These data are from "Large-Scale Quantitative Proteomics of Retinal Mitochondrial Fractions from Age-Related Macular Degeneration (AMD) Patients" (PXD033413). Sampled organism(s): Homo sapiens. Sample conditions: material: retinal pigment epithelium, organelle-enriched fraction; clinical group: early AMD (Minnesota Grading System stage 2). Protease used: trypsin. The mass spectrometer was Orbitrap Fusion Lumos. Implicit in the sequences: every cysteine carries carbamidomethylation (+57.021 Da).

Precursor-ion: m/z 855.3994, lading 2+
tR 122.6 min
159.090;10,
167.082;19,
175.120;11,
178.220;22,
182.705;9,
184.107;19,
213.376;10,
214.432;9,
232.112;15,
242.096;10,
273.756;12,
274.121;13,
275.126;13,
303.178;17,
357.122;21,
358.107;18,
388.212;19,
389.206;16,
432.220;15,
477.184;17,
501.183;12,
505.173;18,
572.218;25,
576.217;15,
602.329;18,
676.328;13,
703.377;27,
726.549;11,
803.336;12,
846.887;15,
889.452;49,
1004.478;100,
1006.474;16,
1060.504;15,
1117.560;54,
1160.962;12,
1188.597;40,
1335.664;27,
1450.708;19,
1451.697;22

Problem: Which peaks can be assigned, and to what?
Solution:
- 159.090: imm W
- 175.120: y1
- 232.112: a2
- 242.096: b2-H2O
- 303.178: y3
- 357.122: b3-H2O
- 358.107: b3-NH3
- 432.220: y4
- 505.173: b4-NH3
- 576.217: b5-NH3
- 602.329: y6
- 703.377: y7
- 803.336: b7-H2O
- 846.887: prec-NH3++
- 889.452: y8
- 1004.478: y9
- 1117.560: y10
- 1188.597: y11
- 1335.664: y12
- 1450.708: y13

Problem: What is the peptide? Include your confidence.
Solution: QMDFAIDWTAVEAGR 0.99

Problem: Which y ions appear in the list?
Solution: y1, y3, y4, y6, y7, y8, y9, y10, y11, y12 and y13.